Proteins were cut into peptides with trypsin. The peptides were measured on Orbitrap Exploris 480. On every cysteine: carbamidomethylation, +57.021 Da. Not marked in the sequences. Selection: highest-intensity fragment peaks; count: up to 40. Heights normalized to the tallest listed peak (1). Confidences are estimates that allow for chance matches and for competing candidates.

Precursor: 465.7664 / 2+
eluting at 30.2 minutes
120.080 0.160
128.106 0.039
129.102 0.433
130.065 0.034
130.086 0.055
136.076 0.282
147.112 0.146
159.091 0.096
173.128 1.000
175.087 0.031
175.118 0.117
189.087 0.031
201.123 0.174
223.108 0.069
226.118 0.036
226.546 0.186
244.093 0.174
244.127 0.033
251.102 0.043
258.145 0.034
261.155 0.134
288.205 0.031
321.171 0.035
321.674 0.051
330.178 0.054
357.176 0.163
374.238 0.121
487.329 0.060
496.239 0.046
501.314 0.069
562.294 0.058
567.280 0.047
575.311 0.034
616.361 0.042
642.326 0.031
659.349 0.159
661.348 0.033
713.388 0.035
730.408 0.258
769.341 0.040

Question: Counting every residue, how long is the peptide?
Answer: Peptide length = 8 residues.

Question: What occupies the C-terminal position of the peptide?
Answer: Lysine (K)

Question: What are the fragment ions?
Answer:
m/z 147.112: y1
m/z 261.155: y2
m/z 374.238: y3
m/z 616.361: y5
m/z 730.408: y6
m/z 201.123: b2
m/z 129.102: y1-H2O
m/z 130.086: y1-NH3
m/z 244.127: y2-NH3
m/z 713.388: y6-NH3
m/z 173.128: a2
m/z 244.093: internal NE
m/z 357.176: internal NEI

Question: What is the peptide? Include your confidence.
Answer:
* TVNEILNK (confidence 99%)

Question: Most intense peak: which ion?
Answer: Ion: a2. m/z: 173.128. Corresponds to the first 2 residues (TV), charge 1+, minus CO.

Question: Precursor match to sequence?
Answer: m/z calculated: 465.7664. Resulting error: +0.1 ppm.

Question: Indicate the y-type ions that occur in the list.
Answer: y1, y2, y3, y5 and y6.

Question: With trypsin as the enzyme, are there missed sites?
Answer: No.